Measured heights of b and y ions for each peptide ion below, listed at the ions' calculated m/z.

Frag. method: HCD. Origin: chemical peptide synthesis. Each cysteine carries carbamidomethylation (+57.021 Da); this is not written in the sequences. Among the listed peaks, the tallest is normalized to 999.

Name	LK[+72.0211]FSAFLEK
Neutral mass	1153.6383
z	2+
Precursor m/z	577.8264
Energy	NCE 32
[147.113]=144[y1] [276.155]=155[y2] [314.207]=524[b2] [389.239]=71[y3] [461.276]=36[b3]
[521.284]=142[y8^2] [536.308]=42[y4] [607.345]=117[y5] [619.345]=7[b5] [694.377]=279[y6]
[766.413]=7[b6] [841.445]=999[y7] [1041.562]=178[y8]

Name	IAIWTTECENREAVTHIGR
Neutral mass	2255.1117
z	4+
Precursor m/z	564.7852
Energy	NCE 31
[175.119]=809[y1] [185.128]=671[b2] [228.138]=31[y6^3] [292.169]=93[y5^2] [298.213]=68[b3]
[345.224]=68[y3] [377.222]=54[y7^2] [524.251]=90[y13^3] [557.934]=20[y14^3] [576.815]=360[y10^2]
[583.331]=118[y5] [585.340]=24[b5] [591.616]=300[y15^3] [653.643]=320[y16^3] [721.352]=215[y12^2]
[753.437]=54[y7] [785.873]=390[y13^2] [836.397]=426[y14^2] [837.401]=276[b14^2] [886.921]=999[y15^2]
[887.925]=365[b15^2] [979.961]=94[y16^2]

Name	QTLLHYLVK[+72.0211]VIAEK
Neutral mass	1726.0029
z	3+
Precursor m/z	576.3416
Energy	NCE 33
[147.113]=500[y1] [230.114]=60[b2] [230.642]=30[y4^2] [276.155]=291[y2] [347.193]=870[y3]
[378.706]=52[b6^2] [380.234]=82[y6^2] [429.768]=83[y7^2] [460.277]=884[y4] [559.345]=906[y5]
[584.840]=48[b9^2] [593.341]=113[b5] [636.372]=275[y10^2] [692.914]=58[y11^2] [749.456]=52[y12^2]
[756.404]=48[b6] [759.461]=999[y6] [799.979]=111[y13^2] [858.529]=685[y7] [968.556]=432[b8]
[971.614]=432[y8] [1134.677]=306[y9] [1271.736]=44[y10]